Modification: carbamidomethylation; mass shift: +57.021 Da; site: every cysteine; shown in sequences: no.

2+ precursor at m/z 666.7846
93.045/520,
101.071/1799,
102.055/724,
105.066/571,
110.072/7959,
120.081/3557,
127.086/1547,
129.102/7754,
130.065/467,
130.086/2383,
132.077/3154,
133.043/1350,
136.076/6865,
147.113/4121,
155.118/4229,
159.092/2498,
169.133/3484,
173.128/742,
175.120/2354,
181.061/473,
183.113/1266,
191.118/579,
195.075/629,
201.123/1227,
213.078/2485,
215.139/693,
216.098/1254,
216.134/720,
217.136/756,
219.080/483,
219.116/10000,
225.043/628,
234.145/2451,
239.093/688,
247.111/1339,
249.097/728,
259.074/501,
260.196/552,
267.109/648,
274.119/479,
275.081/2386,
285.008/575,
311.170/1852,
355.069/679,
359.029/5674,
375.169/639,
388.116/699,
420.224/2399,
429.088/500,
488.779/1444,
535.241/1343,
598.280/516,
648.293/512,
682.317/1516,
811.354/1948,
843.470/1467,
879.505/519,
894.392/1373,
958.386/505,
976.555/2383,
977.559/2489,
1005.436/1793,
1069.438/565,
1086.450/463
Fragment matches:
101.071: imm Q
102.055: imm E
120.081: imm F
129.102: y1-H2O
130.086: y1-NH3
147.113: y1
159.092: imm W
183.113: b2-CH4SO
216.134: y2-H2O
219.116: a2
234.145: y2
247.111: b2
311.170: b3-CH4SO
375.169: b3
420.224: y3
535.241: y4
682.317: y5
811.354: y6
894.392: y7-CH4SO
958.386: y7
1069.438: y8-NH3
1086.450: y8
Possible peptides:
* M(+15.99)VQM(+15.99)EFDWSK (confident, 99%)
Formula: C58H85N13O19S2
Mass error: +1.5 ppm
Intensity explained: 43%
Bonds covered: 8 of 9
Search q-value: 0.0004
Observed mass: 1331.555 Da
Residues the ladder does not order: M1-V2

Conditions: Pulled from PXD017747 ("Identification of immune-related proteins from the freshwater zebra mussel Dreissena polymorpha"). Organism of origin: Dreissena polymorpha. Enzyme used for proteolysis: trypsin. MS/MS acquired on Q Exactive HF.